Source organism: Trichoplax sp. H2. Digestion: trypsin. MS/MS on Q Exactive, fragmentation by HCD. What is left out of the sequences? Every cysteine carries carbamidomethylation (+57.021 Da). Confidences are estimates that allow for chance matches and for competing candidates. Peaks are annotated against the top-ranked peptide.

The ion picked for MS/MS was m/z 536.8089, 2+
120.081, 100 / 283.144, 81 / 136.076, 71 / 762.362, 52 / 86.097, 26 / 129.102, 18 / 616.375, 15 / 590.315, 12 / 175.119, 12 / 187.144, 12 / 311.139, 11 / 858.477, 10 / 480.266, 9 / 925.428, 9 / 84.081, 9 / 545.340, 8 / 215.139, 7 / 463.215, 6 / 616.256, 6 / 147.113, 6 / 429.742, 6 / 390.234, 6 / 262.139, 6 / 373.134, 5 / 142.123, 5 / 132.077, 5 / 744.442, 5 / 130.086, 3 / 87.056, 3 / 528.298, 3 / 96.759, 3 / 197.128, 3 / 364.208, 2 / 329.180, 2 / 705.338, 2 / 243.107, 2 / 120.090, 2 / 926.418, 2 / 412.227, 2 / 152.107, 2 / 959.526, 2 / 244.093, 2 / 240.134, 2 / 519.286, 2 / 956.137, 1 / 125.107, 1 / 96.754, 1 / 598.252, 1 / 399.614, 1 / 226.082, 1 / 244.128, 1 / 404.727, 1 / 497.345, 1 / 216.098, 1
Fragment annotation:
- y1 +R, 175.12
- y4 +ELK, 545.34
- y5 +A, 616.38
- y6 +Q, 744.44
- y7 +N, 858.48
- y7²⁺, 429.74
- y8 +T, 959.53
- y8²⁺, 480.27
- b2 +LT, 215.14
- b3 +N, 329.18
- y6-NH3²⁺, 364.21
- b2-H2O, 197.13
- a2, 187.14
- parent-NH3²⁺, 528.30
- imm. K-NH3, 84.08
- imm. L/I, 86.10
- imm. N, 87.06
Top hit: LTNQAELKR, 0.99
Precursor mass error: -0.4 ppm | Share of listed intensity explained: 23% | Cleavages seen: 6 of 8 | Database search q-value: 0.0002 | From protein: 26S proteasome non-ATPase regulatory subunit 6 (TRIADDRAFT_18564, B3RI98) | Location: 72-80 | Stretches of unproven order: E6-K8
Probably mixed in: FYGDAEKDK/2 at m/z 536.75, with y1 147.11, y2 262.14, b2 311.14, y3 390.23, y5 590.32, y6 705.34, y7 762.36, y8 925.43